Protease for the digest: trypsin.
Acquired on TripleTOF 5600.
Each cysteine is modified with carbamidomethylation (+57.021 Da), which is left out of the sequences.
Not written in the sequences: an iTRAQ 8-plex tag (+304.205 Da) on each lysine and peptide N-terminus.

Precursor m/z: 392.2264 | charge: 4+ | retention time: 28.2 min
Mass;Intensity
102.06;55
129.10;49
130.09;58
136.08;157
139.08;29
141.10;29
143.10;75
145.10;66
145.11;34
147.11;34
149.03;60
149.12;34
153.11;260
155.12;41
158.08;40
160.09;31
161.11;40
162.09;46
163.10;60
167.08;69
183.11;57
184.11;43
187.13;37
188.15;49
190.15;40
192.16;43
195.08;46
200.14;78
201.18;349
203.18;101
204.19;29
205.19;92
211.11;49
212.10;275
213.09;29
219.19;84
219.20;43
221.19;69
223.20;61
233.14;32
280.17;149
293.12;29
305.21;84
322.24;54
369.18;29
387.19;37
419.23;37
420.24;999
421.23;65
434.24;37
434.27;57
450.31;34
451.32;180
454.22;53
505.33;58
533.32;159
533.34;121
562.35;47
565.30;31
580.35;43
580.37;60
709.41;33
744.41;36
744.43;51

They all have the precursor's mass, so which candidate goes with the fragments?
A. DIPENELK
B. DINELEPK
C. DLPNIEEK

C (DLPNIEEK).

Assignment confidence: strong, 95%
Annotated peaks:
  420.24 b1
  451.32 y1
  533.32 b2
  305.21 whole tag
  505.33 a2
  102.06 Imm-E
  562.35 y2-H2O
  744.41 b4
  709.41 y3